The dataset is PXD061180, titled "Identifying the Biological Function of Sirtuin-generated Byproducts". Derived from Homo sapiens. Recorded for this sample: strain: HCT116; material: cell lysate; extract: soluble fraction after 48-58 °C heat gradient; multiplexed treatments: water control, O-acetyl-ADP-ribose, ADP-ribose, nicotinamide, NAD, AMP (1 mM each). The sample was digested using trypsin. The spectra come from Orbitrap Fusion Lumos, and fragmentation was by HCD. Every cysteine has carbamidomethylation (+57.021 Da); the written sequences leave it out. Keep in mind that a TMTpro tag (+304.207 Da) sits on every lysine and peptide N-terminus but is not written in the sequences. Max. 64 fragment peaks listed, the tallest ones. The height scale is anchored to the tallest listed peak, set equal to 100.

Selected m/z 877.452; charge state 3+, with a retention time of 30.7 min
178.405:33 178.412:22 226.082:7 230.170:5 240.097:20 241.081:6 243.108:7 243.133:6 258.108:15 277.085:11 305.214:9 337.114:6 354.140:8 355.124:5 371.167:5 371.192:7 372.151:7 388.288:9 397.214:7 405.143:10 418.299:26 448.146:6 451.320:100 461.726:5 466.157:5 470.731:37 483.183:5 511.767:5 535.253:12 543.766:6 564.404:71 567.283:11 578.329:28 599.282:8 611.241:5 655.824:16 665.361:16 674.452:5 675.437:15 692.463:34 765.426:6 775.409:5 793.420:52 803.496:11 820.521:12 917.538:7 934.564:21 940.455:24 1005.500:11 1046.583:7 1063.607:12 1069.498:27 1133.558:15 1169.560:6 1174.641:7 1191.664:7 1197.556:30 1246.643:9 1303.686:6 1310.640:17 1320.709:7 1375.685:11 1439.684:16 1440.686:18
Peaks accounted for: 451.320 = y1 +K, 564.404 = y2 +L, 692.463 = y3 +Q, 820.521 = y4 +Q, 934.564 = y5 +N, 1063.607 = y6 +E, 1191.664 = y7 +Q, 1320.709 = y8 +E, 418.299 = b1 +L, 578.329 = b2 +C, 665.361 = b3 +S, 793.420 = b4 +Q, 940.455 = b5 +M[Oxidation], 1069.498 = b6 +E, 1197.556 = b7 +Q, 1310.640 = b8 +L, 1439.684 = b9 +E, 674.452 = y3-H2O, 675.437 = y3-NH3, 803.496 = y4-NH3, 917.538 = y5-NH3, 1046.583 = y6-NH3, 1174.641 = y7-NH3, 1303.686 = y8-NH3, 775.409 = b4-H2O, 1005.500 = b6-CH4SO, 1133.558 = b7-CH4SO, 1246.643 = b8-CH4SO, 1375.685 = b9-CH4SO, 765.426 = a4, 1169.560 = a7, 240.097 = int EQ-H2O, 243.108 = int NQ, 243.133 = int LE, 258.108 = int EQ, 277.085 = int M[Oxidation]E, 354.140 = int QEN-H2O, 371.167 = int NQQ, 371.192 = int EQL, 372.151 = int QEN, 405.143 = int QM[Oxidation]E, 305.214 = tag ion, 1440.686 = b9 13C
Sequence: LCSQM[Oxidation]EQLEQENQQLK (confidence 0.99)
Modifications: oxidation on M5
Calculated monoisotopic mass: 2629.3337 Da
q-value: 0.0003
From protein: GRIP1-associated protein 1 (GRIPAP1, Q4V328)
Position in protein: 103-118
Taxon: Homo sapiens
Measured neutral mass: 2629.334 Da
Order not fixed by the main ion series: none